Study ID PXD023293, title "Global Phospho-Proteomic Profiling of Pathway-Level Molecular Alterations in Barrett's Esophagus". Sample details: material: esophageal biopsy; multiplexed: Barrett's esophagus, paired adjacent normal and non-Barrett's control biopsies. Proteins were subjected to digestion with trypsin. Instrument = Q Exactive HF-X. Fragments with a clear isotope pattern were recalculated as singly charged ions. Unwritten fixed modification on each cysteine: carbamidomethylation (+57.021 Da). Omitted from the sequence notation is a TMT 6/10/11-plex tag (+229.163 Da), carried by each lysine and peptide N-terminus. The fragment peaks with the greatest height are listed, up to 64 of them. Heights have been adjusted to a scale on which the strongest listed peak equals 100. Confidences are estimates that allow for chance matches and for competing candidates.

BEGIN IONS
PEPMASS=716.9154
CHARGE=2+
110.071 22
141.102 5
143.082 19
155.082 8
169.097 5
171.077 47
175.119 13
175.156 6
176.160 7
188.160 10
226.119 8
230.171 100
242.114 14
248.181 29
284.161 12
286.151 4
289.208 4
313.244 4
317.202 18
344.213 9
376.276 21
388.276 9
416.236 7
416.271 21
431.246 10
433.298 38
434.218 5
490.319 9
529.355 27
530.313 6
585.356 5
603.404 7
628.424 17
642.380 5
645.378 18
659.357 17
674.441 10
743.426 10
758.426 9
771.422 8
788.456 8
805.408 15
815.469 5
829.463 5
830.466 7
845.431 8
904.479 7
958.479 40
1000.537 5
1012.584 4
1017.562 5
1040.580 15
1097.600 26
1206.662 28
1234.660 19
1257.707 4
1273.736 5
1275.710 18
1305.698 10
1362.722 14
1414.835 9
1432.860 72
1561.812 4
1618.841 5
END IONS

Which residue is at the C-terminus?
Lysine (K).

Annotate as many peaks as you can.
cleaved tag: 230.171
y2: 433.298
b3: 529.355
y1: 376.276
b2: 416.271
b1: 317.202
y4: 645.378
b4: 628.424
y5: 805.408
a2: 388.276
b5: 788.456
y6: 904.479
y3-H2O: 530.313
b7: 1000.537
y7: 1017.562
a1: 289.208

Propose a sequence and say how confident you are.
SVLVCPDGK
Probability: 0.99
Next best: nothing close

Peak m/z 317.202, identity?
The ion b1 gives the peak at m/z 317.202; it corresponds to the first residue (S), charge 1+.

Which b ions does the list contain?
b1, b2, b3, b4, b5 and b7.

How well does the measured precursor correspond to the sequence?
Compared with the calculated m/z (716.9153), the error amounts to +0.1 ppm.